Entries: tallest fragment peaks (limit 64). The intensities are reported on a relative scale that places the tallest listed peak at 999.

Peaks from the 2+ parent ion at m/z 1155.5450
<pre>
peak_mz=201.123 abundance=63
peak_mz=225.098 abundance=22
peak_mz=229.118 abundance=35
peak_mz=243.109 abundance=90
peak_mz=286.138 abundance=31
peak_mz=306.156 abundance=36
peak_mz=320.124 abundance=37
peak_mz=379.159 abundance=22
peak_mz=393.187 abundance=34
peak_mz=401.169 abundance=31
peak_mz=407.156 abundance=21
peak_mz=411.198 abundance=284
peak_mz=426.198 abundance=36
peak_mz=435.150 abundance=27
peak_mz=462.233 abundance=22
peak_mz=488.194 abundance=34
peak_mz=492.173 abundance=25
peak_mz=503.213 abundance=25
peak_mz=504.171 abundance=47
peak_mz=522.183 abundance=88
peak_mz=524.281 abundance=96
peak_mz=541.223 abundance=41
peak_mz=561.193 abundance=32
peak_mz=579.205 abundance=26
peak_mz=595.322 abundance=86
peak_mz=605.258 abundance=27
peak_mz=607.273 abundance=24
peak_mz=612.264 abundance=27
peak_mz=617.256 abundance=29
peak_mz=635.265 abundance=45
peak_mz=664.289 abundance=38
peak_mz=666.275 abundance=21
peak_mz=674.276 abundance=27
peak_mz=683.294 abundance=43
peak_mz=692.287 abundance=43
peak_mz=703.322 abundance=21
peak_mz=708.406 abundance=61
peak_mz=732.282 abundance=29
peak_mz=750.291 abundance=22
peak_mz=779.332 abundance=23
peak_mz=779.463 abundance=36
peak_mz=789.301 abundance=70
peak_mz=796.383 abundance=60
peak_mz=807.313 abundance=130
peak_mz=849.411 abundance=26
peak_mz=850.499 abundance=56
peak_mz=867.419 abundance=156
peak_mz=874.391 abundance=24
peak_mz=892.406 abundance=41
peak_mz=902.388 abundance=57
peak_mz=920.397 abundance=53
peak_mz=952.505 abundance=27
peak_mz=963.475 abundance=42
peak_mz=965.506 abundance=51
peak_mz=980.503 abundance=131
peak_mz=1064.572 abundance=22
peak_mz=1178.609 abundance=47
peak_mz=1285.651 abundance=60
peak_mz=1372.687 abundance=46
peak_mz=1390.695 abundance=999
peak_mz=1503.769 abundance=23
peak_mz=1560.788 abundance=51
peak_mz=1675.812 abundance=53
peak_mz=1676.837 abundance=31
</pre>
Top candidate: N[Deamidated]ISDGFDGIPDNVDAALALPAHS
Confidence in the match: 99%
Molecular formula: C100H152N26O37
Monoisotopic mass: 2309.0812 Da
Share of listed intensity explained: 70%
Cleavages seen: 14 of 22
Protein's organism: Homo sapiens
Order not shown by the fragments: N1-I2, S3-G5, P10-D11, D14-A16, P20-A21, H22-S23
Fragment assignments: 243.109 = y2 | 411.198 = y4 | 524.281 = y5 | 595.322 = y6 | 708.406 = y7 | 965.506 = y10 | 1064.572 = y11 | 1178.609 = y12 | 1390.695 = y14 | 1503.769 = y15 | 1560.788 = y16 | 1675.812 = y17 | 229.118 = b2 | 488.194 = b5 | 635.265 = b6 | 750.291 = b7 | 807.313 = b8 | 920.397 = b9 | 225.098 = y2-H2O | 393.187 = y4-H2O | 1372.687 = y14-H2O | 617.256 = b6-H2O | 732.282 = b7-H2O | 789.301 = b8-H2O | 902.388 = b9-H2O | 201.123 = a2 | 607.273 = a6 | 892.406 = a9 | 286.138 = DGI internal | 306.156 = PAH internal | 320.124 = DGF internal | 407.156 = SDGF internal | 426.198 = PDNV internal | 435.150 = DGFD internal | 541.223 = PDNVD internal | 612.264 = PDNVDA internal

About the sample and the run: The sample was taken from Homo sapiens. Experimental condition: material: lung tissue; clinical group: lung adenocarcinoma tumor; method: nanoLC-MS/MS, Q Exactive Plus, data-dependent, label-free. Fragmentation type: HCD.